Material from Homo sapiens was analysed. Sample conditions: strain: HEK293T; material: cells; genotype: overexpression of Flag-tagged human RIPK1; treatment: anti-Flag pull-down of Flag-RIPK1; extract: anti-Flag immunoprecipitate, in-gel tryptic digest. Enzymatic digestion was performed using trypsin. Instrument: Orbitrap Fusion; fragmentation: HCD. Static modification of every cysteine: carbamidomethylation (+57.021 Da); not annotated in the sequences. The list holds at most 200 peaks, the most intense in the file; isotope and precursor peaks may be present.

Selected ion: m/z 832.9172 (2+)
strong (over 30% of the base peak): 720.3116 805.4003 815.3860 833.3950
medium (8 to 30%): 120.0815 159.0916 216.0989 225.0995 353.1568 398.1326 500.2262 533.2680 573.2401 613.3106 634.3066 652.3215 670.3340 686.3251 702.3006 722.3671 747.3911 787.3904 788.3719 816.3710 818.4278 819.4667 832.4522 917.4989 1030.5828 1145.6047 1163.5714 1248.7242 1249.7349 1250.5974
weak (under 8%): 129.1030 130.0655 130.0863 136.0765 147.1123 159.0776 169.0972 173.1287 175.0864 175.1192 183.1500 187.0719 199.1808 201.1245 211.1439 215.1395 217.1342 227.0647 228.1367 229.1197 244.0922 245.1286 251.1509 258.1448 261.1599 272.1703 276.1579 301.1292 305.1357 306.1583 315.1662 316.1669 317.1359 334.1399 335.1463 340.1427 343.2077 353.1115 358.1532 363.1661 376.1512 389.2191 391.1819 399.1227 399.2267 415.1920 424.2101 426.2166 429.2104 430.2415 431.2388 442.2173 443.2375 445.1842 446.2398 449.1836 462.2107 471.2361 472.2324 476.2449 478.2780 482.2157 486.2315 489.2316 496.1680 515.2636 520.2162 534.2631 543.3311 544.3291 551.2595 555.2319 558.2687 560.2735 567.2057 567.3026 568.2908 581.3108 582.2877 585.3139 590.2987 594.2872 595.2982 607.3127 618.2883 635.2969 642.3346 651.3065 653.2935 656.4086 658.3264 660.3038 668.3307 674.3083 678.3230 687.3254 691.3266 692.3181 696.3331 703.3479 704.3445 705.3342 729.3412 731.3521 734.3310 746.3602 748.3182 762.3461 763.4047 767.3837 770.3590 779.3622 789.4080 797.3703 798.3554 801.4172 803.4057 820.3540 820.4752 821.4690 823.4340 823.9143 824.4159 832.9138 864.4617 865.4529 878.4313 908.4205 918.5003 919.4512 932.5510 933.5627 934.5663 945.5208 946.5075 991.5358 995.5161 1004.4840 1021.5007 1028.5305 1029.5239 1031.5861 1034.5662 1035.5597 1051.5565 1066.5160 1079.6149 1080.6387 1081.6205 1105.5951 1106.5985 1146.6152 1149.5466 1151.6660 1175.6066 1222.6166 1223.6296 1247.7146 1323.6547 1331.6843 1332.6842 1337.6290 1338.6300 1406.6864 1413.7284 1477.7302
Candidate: GEFWDIVAITAADEK (confidence 0.99)
Precursor error: +6.3 ppm; Intensity explained: 15%; Cleavages seen: 11 of 14; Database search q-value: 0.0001; Measured neutral mass: 1663.820 Da
Fragment assignments:
imm. F: 120.0815
y1-H2O: 129.1030
y1-NH3: 130.0863
y1: 147.1123
a2: 159.0776
imm. W: 159.0916
b2: 187.0719
y2-H2O: 258.1448
y2: 276.1579
b3: 334.1399
y3: 391.1819
b4: 520.2162
y6: 634.3066
y7: 747.3911
y8: 818.4278
prec-H2O^2: 823.9143
prec-H2O^2+i: 824.4159
prec^2: 832.9138
y9: 917.4989
y9+i: 918.5003
y10: 1030.5828
y10+i: 1031.5861
y11: 1145.6047
y11+i: 1146.6152
y12: 1331.6843
y12+i: 1332.6842